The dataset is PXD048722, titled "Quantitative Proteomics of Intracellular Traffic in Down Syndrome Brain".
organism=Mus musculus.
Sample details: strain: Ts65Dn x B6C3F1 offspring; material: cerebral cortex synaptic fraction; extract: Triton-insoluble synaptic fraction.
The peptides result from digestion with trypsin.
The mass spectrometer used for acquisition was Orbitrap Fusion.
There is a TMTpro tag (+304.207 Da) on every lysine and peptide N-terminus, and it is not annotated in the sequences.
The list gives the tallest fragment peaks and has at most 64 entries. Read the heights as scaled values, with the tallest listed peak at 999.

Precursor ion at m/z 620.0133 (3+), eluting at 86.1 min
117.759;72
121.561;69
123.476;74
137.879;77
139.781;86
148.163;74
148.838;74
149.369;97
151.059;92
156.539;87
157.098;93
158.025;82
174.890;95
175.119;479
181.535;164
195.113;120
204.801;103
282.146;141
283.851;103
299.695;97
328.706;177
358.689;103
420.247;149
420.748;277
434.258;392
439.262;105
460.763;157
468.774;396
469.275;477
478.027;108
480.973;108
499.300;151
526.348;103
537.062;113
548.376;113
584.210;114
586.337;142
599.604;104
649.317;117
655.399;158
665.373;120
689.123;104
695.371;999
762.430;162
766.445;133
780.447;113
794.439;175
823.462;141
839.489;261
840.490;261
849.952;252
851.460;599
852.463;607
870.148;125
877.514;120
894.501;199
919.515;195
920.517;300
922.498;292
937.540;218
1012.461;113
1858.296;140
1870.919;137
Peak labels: 175.119 is y1, 655.399 is y6, 839.489 is y8, 420.247 is y8++, 468.774 is y9++, 434.258 is b1, 695.371 is b4, 794.439 is b5, 851.460 is b6, 922.498 is b7, 919.515 is y9-NH3, 766.445 is a5, 823.462 is a6, 894.501 is a7, 282.146 is int PPS, 840.490 is y8 iso1, 852.463 is b6 iso1
Potential peptides:
  EFGGVGAPPSPGVARR, confident
Modifications: only the fixed ones
Monoisotopic mass: 1857.0182 Da
Precursor mass error: -0.1 ppm
Share of listed intensity explained: 48%
Cleavages seen: 8 of 15
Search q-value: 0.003
Source protein: Synaptojanin-1 (Synj1, Q8CHC4)
Position in protein: 1138-1153
Species: Mus musculus
Stretches of unproven order: F2-G4, P9-S10, P11-R15